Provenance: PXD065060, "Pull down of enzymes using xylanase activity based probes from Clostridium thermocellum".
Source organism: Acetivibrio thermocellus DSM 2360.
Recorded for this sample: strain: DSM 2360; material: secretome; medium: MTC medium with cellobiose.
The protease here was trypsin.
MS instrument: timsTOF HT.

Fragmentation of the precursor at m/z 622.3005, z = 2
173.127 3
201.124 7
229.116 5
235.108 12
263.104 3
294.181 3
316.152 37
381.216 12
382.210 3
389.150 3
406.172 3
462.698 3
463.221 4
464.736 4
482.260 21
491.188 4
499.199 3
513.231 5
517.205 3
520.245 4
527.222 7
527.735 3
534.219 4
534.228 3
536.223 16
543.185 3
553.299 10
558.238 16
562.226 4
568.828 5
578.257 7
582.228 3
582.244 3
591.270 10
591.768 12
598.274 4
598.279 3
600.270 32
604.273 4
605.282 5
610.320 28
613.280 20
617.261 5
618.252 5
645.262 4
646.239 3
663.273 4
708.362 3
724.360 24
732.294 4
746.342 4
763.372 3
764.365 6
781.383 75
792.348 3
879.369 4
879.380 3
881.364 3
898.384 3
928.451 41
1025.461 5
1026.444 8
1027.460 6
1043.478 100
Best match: SIDFGNGATSFK, confident, 99%
PTMs: none; Molecular formula: C55H82N14O19; Monoisotopic mass: 1242.5881 Da; Precursor error: -1.3 ppm; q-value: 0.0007; Measured neutral mass: 1242.586 Da
Peak labels:
- y10, 1043.478
- y8, 781.383
- y9, 928.451
- b3, 316.152
- y6, 610.320
- y7, 724.360
- y4, 482.260
- y3, 381.216
- SF internal, 235.108
- y5, 553.299
- y10-NH3, 1026.444
- b2, 201.124
- y8-NH3, 764.365
- y10-H2O, 1025.461
- b6-NH3, 617.261
- y10-H2O++, 513.231
- b5, 520.245
- b4, 463.221
- y9++, 464.736
- DF internal, 263.104
- a2, 173.127
- y8-H2O, 763.372
- y2, 294.181